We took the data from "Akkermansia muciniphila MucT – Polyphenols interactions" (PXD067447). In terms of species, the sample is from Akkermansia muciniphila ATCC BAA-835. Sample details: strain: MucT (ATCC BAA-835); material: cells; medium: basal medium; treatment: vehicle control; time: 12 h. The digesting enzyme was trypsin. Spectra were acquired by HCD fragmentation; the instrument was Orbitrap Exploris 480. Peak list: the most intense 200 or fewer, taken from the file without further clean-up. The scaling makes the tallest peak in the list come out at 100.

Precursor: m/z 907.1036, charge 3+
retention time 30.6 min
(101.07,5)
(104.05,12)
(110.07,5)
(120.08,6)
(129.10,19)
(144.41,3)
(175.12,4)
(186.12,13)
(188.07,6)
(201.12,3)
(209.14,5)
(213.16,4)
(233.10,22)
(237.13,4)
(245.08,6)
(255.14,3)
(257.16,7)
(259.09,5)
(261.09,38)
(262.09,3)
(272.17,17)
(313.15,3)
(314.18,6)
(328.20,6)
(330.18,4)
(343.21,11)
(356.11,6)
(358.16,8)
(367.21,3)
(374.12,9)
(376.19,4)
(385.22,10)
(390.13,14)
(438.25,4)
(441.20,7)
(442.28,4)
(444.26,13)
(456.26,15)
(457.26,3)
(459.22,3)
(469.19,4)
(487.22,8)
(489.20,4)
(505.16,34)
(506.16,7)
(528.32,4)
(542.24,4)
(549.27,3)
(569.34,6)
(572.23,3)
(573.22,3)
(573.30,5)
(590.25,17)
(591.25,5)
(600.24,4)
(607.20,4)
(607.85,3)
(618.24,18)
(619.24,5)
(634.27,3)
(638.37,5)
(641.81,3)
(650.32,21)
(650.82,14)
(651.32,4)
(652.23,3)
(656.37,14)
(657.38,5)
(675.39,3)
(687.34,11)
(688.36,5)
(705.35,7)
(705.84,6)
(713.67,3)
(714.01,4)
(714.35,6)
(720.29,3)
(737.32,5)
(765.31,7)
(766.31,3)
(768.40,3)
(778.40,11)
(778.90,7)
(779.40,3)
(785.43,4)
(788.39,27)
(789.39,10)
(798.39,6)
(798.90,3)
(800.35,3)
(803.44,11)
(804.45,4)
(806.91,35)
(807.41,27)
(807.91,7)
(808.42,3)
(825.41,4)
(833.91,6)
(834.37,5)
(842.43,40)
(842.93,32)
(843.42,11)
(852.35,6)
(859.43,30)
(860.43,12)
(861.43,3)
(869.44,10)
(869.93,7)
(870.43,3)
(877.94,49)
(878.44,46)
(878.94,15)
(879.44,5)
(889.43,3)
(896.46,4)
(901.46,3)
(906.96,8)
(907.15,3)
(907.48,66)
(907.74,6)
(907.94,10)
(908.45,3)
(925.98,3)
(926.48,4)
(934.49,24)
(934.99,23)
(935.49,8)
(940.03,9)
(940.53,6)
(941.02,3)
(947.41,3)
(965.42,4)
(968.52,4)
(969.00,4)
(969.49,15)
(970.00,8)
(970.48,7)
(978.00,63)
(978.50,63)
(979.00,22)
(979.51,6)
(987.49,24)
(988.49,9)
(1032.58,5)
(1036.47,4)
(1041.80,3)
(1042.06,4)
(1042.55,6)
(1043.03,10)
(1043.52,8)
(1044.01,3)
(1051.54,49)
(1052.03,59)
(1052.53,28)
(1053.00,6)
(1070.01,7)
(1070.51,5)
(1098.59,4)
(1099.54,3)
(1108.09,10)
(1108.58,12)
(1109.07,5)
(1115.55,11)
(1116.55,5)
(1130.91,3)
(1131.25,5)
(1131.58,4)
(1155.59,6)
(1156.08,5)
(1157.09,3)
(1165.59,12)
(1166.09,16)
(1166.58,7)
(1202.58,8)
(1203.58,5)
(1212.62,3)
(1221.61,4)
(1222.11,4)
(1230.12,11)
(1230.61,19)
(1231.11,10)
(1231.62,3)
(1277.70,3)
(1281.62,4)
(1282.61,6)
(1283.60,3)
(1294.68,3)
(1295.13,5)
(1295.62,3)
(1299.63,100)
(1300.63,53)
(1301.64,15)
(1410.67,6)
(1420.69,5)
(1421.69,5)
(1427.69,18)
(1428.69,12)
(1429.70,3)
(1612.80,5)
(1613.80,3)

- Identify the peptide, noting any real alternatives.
  MEEDLFSLAAGKQPSQQATNETAPR
Est. probability: 99%
Other contenders: none

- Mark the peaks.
  101.07,immonium Q
104.05,immonium M
120.08,immonium F
175.12,y(1)+
186.12,internal-GK
201.12,internal-SL
233.10,a(2)+
245.08,internal-ED
255.14,y(2)-NH3+
257.16,internal-KQ
259.09,internal-EE
261.09,b(2)+
262.09,b(2)+ isotope
272.17,y(2)+
313.15,internal-QPS
314.18,internal-GKQ
328.20,internal-AAGK
343.21,y(3)+
356.11,internal-EED-H2O
358.16,internal-EDL
374.12,internal-EED
376.19,internal-DLF
385.22,internal-AGKQ
390.13,b(3)+
444.26,y(4)+
505.16,b(4)+
506.16,b(4)+ isotope
549.27,y(10)-H2O++
573.30,y(5)+
590.25,a(5)+
591.25,a(5)+ isotope
600.24,b(5)-H2O+
618.24,b(5)+
619.24,b(5)+ isotope
641.81,y(12)-NH3++
650.32,y(12)++
650.82,y(12)++ isotope
651.32,y(12)++ 2nd isotope
687.34,y(6)+
705.35,y(13)-H2O++
705.84,y(13)-NH3++
714.35,y(13)++
737.32,a(6)+
765.31,b(6)+
778.40,y(14)++
778.90,y(14)++ isotope
779.40,y(14)++ 2nd isotope
788.39,y(7)+
789.39,y(7)+ isotope
798.39,y(15)-NH3++
798.90,y(15)-NH3++ isotope
806.91,y(15)++
807.41,y(15)++ isotope
807.91,y(15)++ 2nd isotope
808.42,y(15)++ 3rd isotope
833.91,y(16)-NH3++
842.43,y(16)++
842.93,y(16)++ isotope
843.42,y(16)++ 2nd isotope
852.35,b(7)+
859.43,y(8)+
860.43,y(8)+ isotope
861.43,y(8)+ 2nd isotope
869.44,y(17)-NH3++
869.93,y(17)-NH3++ isotope
870.43,y(17)-NH3++ 2nd isotope
877.94,y(17)++
878.44,y(17)++ isotope
878.94,y(17)++ 2nd isotope
879.44,y(17)++ 3rd isotope
925.98,y(18)-NH3++
934.49,y(18)++
934.99,y(18)++ isotope
935.49,y(18)++ 2nd isotope
947.41,b(8)-H2O+
965.42,b(8)+
969.00,y(19)-H2O++
969.49,y(19)-NH3++
970.00,y(19)-NH3++ isotope
978.00,y(19)++
978.50,y(19)++ isotope
979.00,y(19)++ 2nd isotope
979.51,y(19)++ 3rd isotope
987.49,y(9)+
988.49,y(9)+ isotope
1036.47,b(9)+
1043.03,y(20)-NH3++
1043.52,y(20)-NH3++ isotope
1051.54,y(20)++
1052.03,y(20)++ isotope
1052.53,y(20)++ 2nd isotope
1108.09,y(21)++
1115.55,y(10)+
1116.55,y(10)+ isotope
1165.59,y(22)++
1166.09,y(22)++ isotope
1166.58,y(22)++ 2nd isotope
1202.58,y(11)+
1203.58,y(11)+ isotope
1221.61,y(23)-NH3++
1222.11,y(23)-NH3++ isotope
1230.12,y(23)++
1230.61,y(23)++ isotope
1231.11,y(23)++ 2nd isotope
1231.62,y(23)++ 3rd isotope
1281.62,y(12)-H2O+
1282.61,y(12)-NH3+
1283.60,y(12)-NH3+ isotope
1299.63,y(12)+
1300.63,y(12)+ isotope
1301.64,y(12)+ 2nd isotope
1410.67,y(13)-NH3+
1420.69,b(13)+
1421.69,b(13)+ isotope
1427.69,y(13)+
1428.69,y(13)+ isotope
1429.70,y(13)+ 2nd isotope
1612.80,y(15)+
1613.80,y(15)+ isotope

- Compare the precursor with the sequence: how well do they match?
  Theory gives m/z 907.1046; the error is then -1.1 ppm.